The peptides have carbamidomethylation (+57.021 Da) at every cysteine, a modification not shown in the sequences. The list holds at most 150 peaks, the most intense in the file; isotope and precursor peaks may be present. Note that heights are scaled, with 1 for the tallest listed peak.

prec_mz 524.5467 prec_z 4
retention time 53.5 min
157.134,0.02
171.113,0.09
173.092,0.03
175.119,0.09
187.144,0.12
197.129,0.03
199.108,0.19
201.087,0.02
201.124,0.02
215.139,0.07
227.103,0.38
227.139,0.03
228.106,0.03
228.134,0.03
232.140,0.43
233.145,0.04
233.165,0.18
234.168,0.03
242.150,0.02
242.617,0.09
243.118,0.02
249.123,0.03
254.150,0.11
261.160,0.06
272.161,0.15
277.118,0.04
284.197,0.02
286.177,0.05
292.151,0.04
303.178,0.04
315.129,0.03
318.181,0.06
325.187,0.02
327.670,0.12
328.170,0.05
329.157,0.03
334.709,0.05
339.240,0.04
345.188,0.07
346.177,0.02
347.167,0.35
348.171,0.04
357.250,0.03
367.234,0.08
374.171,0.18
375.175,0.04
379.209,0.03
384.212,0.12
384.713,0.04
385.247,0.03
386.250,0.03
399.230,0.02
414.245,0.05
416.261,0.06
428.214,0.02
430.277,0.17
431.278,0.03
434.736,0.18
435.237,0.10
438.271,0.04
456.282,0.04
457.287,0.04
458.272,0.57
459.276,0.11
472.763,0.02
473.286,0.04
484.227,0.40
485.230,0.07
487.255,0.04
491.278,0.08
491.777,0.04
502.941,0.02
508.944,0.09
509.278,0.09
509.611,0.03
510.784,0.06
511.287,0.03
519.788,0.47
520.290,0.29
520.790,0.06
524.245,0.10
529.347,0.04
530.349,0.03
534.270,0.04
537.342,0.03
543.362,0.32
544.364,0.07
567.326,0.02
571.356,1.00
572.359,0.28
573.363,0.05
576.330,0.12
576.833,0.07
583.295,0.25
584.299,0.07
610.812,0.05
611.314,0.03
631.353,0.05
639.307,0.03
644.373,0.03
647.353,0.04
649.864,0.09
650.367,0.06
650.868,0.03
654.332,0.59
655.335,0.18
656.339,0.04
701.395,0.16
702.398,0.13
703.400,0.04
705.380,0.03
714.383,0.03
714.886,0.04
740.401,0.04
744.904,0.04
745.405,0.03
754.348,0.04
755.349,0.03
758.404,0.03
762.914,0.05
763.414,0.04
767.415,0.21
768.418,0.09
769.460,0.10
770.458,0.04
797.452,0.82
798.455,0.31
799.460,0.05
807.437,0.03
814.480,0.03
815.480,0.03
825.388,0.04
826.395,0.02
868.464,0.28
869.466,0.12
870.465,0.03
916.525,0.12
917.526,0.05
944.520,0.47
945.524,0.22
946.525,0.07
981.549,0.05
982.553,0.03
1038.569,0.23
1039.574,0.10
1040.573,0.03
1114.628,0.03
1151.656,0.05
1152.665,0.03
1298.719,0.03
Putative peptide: RSTILPEFIGLTIAVHN[Deamidated]GR
Match probability: 99%
Modifications: deamidation on N17
Molecular formula: C94H155N27O27
Intensity explained: 87%
Bonds covered: 16 of 18
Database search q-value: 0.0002
Source protein: Small ribosomal subunit protein uS19 (rpsS, Q0K623)
Position in protein: 37-55
Organism: Cupriavidus necator
Order not shown by the fragments: R1-T3
Fragment ions: int(IG) (171.11); y1 (175.12); int(TI-CO) (187.14); int(TI-H2O) (197.13); int(PE-CO) (199.11); int(TI) (215.14); int(PE) (227.10); int(PE) isotope (228.11); y2 (232.14); y2 isotope (233.15); int(FI-CO) (233.17); int(FI-CO) isotope (234.17); y4++ (242.62); y4++ isotope (243.12); int(EF-CO) (249.12); int(GLT-H2O) (254.15); int(FI) (261.16); int(GLT) (272.16); int(EF) (277.12); int(IGL) (284.20); int(TIA) (286.18); y5++ (292.15); int(FIG) (318.18); y6++ (327.67); y6++ isotope (328.17); y3-H2O (329.16); b6++ (334.71); b3 (345.19); y3 (347.17); y3 isotope (348.17); int(PEF) (374.17); int(PEF) isotope (375.18); y7++ (384.21); y7++ isotope (384.71); int(IGLT) (385.25); b7++ (399.23); a4 (430.28); a4 isotope (431.28); y8++ (434.74); y8++ isotope (435.24); b4 (458.27); b4 isotope (459.28); b8++ (472.76); y4 (484.23); y4 isotope (485.23); int(LPEF) (487.26); y9++ (491.28); y9++ isotope (491.78); y14+++ (508.94); y14+++ isotope (509.28); y14+++ 2nd isotope (509.61); y10-H2O++ (510.78); y10-H2O++ isotope (511.29); y10++ (519.79); y10++ isotope (520.29); y10++ 2nd isotope (520.79); a5 (543.36); a5 isotope (544.36); y11-H2O++ (567.33); b5 (571.36); b5 isotope (572.36); b5 2nd isotope (573.36); y11++ (576.33); y11++ isotope (576.83); y5 (583.30); y5 isotope (584.30); y12++ (649.86); y12++ isotope (650.37); y12++ 2nd isotope (650.87); y6 (654.33); y6 isotope (655.34); y6 2nd isotope (656.34); y13-H2O++ (705.38); y13++ (714.38); y13++ isotope (714.89); y14++ (762.91); y14++ isotope (763.41); y7 (767.42); y7 isotope (768.42); a7 (769.46); a7 isotope (770.46); b7 (797.45); b7 isotope (798.46); b7 2nd isotope (799.46); y8 (868.46); y8 isotope (869.47); y8 2nd isotope (870.47); a8 (916.53); a8 isotope (917.53); b8 (944.52); b8 isotope (945.52); b8 2nd isotope (946.53); y9 (981.55); y9 isotope (982.55); y10 (1038.57); y10 isotope (1039.57); y10 2nd isotope (1040.57); b10 (1114.63); y11 (1151.66); y11 isotope (1152.67); y12 (1298.72)

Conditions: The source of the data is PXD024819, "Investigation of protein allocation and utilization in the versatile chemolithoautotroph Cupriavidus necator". The sample was prepared from Cupriavidus necator H16. The sample: strain: H16 (DSM 428); genome: GCA_000009285.2; material: whole cells; setting: chemostat steady state; medium: minimal medium, ammonium limitation (fructose carbon source); dilution rate: 0.20 per hour. Enzymatic digestion was performed using trypsin. The peptide ions were fragmented by HCD; the mass spectrometer was Q Exactive HF.